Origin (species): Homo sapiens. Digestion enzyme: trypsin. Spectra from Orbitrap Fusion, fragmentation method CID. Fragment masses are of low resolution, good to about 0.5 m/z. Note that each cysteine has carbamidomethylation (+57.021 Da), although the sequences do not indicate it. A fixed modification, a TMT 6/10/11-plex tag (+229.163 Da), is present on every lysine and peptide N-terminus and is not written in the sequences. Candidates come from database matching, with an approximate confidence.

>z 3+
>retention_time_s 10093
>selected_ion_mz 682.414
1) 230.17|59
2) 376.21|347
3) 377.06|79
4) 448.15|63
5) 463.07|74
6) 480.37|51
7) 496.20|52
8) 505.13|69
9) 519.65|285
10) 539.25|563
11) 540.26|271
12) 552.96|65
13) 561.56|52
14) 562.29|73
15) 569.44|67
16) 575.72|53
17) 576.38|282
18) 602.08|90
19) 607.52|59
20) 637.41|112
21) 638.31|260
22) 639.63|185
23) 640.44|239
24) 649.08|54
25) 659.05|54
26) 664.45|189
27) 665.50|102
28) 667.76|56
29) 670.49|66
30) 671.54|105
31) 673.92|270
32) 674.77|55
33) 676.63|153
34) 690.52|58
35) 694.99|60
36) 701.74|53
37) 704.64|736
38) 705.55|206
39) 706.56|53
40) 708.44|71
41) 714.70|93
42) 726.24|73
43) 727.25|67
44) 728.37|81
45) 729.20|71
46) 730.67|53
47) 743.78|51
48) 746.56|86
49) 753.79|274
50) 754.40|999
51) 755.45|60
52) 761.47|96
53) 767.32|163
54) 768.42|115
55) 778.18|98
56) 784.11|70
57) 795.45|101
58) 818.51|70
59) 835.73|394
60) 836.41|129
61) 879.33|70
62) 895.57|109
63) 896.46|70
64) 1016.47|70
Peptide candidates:
- LHLPYALLQEVYK 99%
Modifications: only the fixed ones; Bond coverage: 8 of 12
Labelled peaks:
754.40	b11(2+)
704.64	b10(2+)
539.25	y2
835.73	b12(2+)
376.21	y1
519.65	b7(2+)
540.26	y2 iso1
638.31	y3
639.63	b9(2+)
767.32	y4
676.63	precursor-H2O(3+)
895.57	y5
377.06	y1 iso1
896.46	y5 iso1
448.15	y5(2+)
690.52	b4
575.72	b8(2+)
480.37	b2